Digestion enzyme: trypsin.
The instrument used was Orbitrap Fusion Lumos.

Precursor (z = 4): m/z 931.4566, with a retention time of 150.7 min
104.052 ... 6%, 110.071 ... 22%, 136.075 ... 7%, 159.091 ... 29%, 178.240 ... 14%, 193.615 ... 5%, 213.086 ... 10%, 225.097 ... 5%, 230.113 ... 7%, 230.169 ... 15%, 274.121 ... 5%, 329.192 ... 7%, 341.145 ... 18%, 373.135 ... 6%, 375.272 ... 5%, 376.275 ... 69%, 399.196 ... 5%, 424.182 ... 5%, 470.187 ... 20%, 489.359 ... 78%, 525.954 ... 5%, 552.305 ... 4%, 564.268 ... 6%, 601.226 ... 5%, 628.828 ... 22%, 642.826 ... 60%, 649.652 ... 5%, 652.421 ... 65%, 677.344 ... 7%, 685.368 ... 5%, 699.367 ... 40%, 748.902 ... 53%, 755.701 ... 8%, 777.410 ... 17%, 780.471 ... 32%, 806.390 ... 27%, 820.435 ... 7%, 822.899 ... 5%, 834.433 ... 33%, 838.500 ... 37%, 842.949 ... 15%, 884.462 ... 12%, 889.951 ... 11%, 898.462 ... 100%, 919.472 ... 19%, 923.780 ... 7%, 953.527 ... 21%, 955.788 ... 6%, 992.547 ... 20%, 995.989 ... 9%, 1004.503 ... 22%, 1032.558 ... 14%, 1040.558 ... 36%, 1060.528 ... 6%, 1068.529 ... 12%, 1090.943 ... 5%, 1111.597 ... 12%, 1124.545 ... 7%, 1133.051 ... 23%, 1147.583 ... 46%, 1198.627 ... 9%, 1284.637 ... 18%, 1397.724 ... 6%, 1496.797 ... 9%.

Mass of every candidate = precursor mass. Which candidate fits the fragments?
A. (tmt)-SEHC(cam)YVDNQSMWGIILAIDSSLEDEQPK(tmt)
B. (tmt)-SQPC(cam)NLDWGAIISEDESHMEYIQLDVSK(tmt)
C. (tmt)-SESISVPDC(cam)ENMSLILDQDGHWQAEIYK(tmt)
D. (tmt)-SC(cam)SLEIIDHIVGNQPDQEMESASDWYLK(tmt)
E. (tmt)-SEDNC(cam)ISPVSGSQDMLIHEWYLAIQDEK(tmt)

Answer: D
The counts of b and y ions that match are 1 for A, 1 for B, 2 for C, 26 for D and 1 for E.

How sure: 99%
Matched peaks: 104.052 -> M immonium, 110.071 -> H immonium, 136.075 -> Y immonium, 159.091 -> W immonium, 213.086 -> PD internal, 230.169 -> intact tag, 341.145 -> QPD internal, 373.135 -> DQE internal, 376.275 -> y(1), 399.196 -> VGNQ internal, 470.187 -> PDQE internal, 489.359 -> y(2), 564.268 -> b(3), 601.226 -> PDQEM internal, 642.826 -> b(9)^2, 652.421 -> y(3), 677.344 -> b(4), 699.367 -> b(10)^2, 748.902 -> b(11)^2, 777.410 -> b(12)^2, 806.390 -> b(5), 834.433 -> b(13)^2, 838.500 -> y(4), 889.951 -> b(14)-NH3^2, 898.462 -> b(14)^2, 919.472 -> b(6), 953.527 -> y(5), 995.989 -> b(16)-NH3^2, 1004.503 -> b(16)^2, 1032.558 -> b(7), 1040.558 -> y(6), 1068.529 -> b(17)^2, 1111.597 -> y(7), 1124.545 -> b(18)-NH3^2, 1133.051 -> b(18)^2, 1147.583 -> b(8), 1198.627 -> y(8), 1284.637 -> b(9), 1397.724 -> b(10), 1496.797 -> b(11)